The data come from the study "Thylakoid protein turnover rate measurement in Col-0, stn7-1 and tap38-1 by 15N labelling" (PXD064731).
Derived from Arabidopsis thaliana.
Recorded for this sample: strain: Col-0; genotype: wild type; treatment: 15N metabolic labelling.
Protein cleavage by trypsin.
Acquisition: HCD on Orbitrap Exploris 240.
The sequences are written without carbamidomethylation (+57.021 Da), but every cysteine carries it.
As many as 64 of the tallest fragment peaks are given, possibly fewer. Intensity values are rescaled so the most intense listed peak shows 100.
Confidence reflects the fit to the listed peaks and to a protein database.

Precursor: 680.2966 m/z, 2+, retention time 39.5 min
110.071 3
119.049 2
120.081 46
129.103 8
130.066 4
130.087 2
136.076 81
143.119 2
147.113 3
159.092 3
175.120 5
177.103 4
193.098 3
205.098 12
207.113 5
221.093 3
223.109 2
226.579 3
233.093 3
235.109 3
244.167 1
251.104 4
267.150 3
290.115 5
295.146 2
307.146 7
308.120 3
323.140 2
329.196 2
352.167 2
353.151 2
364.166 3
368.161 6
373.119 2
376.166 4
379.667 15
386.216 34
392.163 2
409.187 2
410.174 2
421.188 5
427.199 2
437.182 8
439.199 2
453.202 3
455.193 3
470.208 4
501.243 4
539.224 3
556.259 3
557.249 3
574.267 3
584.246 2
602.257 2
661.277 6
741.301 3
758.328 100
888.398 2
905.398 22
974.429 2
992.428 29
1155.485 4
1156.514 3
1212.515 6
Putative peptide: FGYSFPCDGPGR
How sure: 99%
Modified residues: only the fixed ones
Elemental formula: C61H82N16O18S
Precursor error: +5.3 ppm
Explained intensity: 82%
Backbone bonds with an ion: 10 of 11
Neutral mass: 1358.579 Da
Fragment matches:
110.071 3 unassigned
119.049 2 unassigned
120.081 46 immonium F
129.103 8 unassigned
130.066 4 unassigned
130.087 2 unassigned
136.076 81 immonium Y
143.119 2 unassigned
147.113 3 unassigned
159.092 3 unassigned
175.120 5 y1
177.103 4 a2
193.098 3 int(GY-CO)
205.098 12 b2
207.113 5 int(SF-CO)
221.093 3 int(GY)
223.109 2 int(YS-CO)
226.579 3 unassigned
233.093 3 int(YS-H2O)
235.109 3 int(SF)
244.167 1 unassigned
251.104 4 int(YS)
267.150 3 unassigned
290.115 5 unassigned
295.146 2 unassigned
307.146 7 unassigned
308.120 3 unassigned
323.140 2 unassigned
329.196 2 y3
352.167 2 unassigned
353.151 2 unassigned
364.166 3 unassigned
368.161 6 b3
373.119 2 int(PCD)
376.166 4 unassigned
379.667 15 y7(2+)
386.216 34 y4
392.163 2 unassigned
409.187 2 unassigned
410.174 2 unassigned
421.188 5 unassigned
427.199 2 a4
437.182 8 b4-H2O
439.199 2 unassigned
453.202 3 y8(2+)
455.193 3 b4
470.208 4 unassigned
501.243 4 y5
539.224 3 unassigned
556.259 3 unassigned
557.249 3 unassigned
574.267 3 a5
584.246 2 b5-H2O
602.257 2 b5
661.277 6 y6
741.301 3 y7-NH3
758.328 100 y7
888.398 2 unassigned
905.398 22 y8
974.429 2 unassigned
992.428 29 y9
1155.485 4 y10
1156.514 3 unassigned
1212.515 6 y11